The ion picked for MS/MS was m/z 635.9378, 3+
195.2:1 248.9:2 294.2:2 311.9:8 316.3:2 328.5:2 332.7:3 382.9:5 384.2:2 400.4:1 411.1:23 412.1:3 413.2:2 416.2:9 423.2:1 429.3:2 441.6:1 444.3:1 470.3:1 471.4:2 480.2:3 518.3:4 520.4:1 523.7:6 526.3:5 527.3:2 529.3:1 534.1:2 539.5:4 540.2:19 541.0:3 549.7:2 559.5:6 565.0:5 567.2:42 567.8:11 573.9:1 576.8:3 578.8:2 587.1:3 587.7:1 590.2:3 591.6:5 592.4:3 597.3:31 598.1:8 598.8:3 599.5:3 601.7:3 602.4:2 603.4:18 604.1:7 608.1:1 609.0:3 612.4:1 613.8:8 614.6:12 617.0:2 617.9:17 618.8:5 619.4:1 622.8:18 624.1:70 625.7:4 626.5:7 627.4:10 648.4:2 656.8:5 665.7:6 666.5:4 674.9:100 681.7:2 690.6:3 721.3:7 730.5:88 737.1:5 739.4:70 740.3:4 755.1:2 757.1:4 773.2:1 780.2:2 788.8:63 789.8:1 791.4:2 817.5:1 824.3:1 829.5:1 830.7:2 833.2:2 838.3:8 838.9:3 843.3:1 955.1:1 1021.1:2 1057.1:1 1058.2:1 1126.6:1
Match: ETVVESQSSQS(ph)PS(ph)PKR (0.85) or ETVVESQSS(ph)QS(ph)PSPKR (0.10)
The site of the modification is ambiguous.
Molecular formula: C71H122N22O35P2
Precursor error: -0.1 ppm
Matched intensity: 55%
Backbone bonds with an ion: 5 of 15
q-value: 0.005
Taxon: Mus musculus
Measured neutral mass: 1904.792 Da
Residues whose order the peaks leave open: E1-V3, S6-S8, S9-Q10, S11-R16
Annotated peaks (top candidate): y6++ (416.2), y8++ +SQ (523.7), y11++ +SQS (674.9), y12++ +E (739.4), y13++ +V (788.8), b4 (429.3), y9-H3PO4++ (518.3), y12-H2O++ (730.5), b4-H2O (411.1), b5-H2O (540.2), b6-H2O (627.4), y4 or y9++ (567.2), precursor-H3PO4+++ (603.4), b4-H2O 13C (412.1), b5-H2O 13C (541.0)

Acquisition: The sample was taken from Mus musculus. Experimental condition: run type: fraction series; material: testis; extract: phosphopeptides, SCX-IMAC enrichment; fraction: 5. For digestion, trypsin was used. Instrument: LTQ Orbitrap (fragmentation by CID). Fragments were measured at unit resolution, so match them within 0.5 m/z.